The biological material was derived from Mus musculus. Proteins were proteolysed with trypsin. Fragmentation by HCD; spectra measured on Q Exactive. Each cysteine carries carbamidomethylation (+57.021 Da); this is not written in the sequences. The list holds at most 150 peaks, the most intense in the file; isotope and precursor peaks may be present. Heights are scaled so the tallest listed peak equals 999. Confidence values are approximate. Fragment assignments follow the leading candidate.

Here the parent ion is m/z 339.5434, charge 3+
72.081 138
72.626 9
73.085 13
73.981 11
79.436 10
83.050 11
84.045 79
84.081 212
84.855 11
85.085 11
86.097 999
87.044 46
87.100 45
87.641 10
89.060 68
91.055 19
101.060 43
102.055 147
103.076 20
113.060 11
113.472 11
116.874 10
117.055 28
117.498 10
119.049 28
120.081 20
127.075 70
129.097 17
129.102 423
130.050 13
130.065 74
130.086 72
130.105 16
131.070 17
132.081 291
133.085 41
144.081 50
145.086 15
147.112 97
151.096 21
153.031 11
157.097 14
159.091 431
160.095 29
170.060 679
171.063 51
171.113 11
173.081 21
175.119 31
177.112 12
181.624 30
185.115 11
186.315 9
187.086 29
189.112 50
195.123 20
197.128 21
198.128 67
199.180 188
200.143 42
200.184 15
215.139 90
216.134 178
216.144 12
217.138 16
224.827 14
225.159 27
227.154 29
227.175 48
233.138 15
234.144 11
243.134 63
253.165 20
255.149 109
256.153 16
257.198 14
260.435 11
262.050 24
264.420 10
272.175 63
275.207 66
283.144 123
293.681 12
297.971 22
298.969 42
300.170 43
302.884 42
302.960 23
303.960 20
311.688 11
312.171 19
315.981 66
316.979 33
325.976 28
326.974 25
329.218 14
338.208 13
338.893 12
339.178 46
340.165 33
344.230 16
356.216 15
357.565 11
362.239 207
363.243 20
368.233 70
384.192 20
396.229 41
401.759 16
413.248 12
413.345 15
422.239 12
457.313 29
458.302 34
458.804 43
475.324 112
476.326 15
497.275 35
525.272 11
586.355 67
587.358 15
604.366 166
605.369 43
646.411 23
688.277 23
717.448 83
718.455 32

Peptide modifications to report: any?
No.

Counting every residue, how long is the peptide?
Residues: 8.

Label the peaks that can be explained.
147.11 y1 +K
275.21 y2 +K
362.24 y3 +S
181.62 y3 2+
475.32 y4 +L
604.37 y5 +E
717.45 y6 +L
300.17 b2 +WL
129.10 y1-H2O
130.09 y1-NH3
257.20 y2-H2O
344.23 y3-H2O
457.31 y4-H2O
586.36 y5-H2O
293.68 y5-H2O 2+
272.18 a2
329.22 int. LSK
338.21 int. LLE-H2O
356.22 int. LLE
84.05 immonium E-H2O
84.08 immonium K-NH3
86.10 immonium L/I
102.06 immonium E
159.09 immonium W
85.09 immonium K-NH3 M+1
87.10 immonium L/I M+1
160.10 immonium W M+1
363.24 y3 M+1
476.33 y4 M+1
587.36 y5-H2O M+1
605.37 y5 M+1
718.46 y6 M+1

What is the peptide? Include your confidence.
  WLLELSKK, very high

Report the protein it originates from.
Glycogen debranching enzyme (Agl, F8VPN4), residues 1296 to 1303.

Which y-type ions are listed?
y1, y2, y3, y4, y5 and y6.

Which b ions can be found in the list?
b2.

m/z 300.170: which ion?
m/z: 300.170 | Ion: b2 | Description: the first 2 residues (WL), charge 1+